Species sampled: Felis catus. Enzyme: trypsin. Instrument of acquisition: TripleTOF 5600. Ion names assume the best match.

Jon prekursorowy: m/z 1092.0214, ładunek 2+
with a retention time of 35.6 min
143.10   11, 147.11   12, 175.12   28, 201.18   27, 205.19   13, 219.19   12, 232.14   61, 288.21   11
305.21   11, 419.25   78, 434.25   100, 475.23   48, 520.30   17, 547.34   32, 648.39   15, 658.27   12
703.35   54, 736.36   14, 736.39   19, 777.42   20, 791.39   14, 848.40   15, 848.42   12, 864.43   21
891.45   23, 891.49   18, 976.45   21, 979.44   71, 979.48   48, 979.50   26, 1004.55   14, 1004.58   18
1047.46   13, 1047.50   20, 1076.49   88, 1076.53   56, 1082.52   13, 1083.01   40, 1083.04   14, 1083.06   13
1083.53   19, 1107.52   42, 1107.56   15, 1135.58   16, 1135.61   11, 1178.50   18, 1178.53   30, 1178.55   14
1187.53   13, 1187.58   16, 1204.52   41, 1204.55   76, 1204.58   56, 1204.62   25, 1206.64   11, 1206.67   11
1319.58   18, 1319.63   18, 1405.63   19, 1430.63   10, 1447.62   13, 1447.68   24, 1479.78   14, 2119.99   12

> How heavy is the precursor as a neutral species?
That works out to 2182.028 Da: (m/z − 1.00728) × 2.

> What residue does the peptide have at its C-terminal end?
Residue: arginine (R).

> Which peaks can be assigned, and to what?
{"y9+": 1076.49, "b1+": 419.25, "y10+": 1204.55, "y8+": 979.44, "b8+": 1204.58, "b6+": 979.48, "b7+": 1107.52, "precursor-H2O++": 1083.01, "y1+": 175.12, "b5+": 864.43, "b4+": 736.39, "y11+": 1319.58, "b2+": 520.30, "y7+": 848.40, "y6+": 791.39, "b8-NH3+": 1187.53, "y12+": 1447.62, "y2+": 288.21, "cleaved tag": 305.21, "y12-NH3+": 1430.63}

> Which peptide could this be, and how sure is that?
* (itraq8)-NTSEQDQPMGGWEMIR | 0.99

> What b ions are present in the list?
b1, b2, b4, b5, b6, b7 and b8.

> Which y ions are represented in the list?
y1, y2, y6, y7, y8, y9, y10, y11 and y12.

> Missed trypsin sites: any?
Missed cleavages: none.